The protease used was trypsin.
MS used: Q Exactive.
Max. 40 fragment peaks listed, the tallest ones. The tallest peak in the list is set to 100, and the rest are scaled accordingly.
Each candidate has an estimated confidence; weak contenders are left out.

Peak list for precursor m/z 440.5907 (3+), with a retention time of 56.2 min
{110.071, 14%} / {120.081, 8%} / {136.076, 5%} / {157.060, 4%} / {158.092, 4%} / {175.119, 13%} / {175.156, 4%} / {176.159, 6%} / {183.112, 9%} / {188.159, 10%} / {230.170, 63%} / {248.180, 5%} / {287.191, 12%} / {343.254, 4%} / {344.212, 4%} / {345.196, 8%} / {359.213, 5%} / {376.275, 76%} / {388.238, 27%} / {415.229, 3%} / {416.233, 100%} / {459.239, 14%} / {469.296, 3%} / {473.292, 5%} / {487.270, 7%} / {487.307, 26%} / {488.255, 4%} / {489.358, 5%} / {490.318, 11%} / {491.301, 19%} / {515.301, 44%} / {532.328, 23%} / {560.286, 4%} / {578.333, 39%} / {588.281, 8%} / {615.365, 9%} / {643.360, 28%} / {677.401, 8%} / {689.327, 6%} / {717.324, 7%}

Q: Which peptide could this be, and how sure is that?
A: [+229.1629]-GEVQVSDK[+229.1629], secure, 99%

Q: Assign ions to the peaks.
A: 230.170 -> tag ion, 287.191 -> b(1)+, 345.196 -> y(7)+++, 376.275 -> y(1)+, 388.238 -> a(2)+, 416.233 -> b(2)+, 473.292 -> y(2)-H2O+, 487.307 -> a(3)+, 491.301 -> y(2)+, 515.301 -> b(3)+, 578.333 -> y(3)+, 615.365 -> a(4)+, 643.360 -> b(4)+, 677.401 -> y(4)+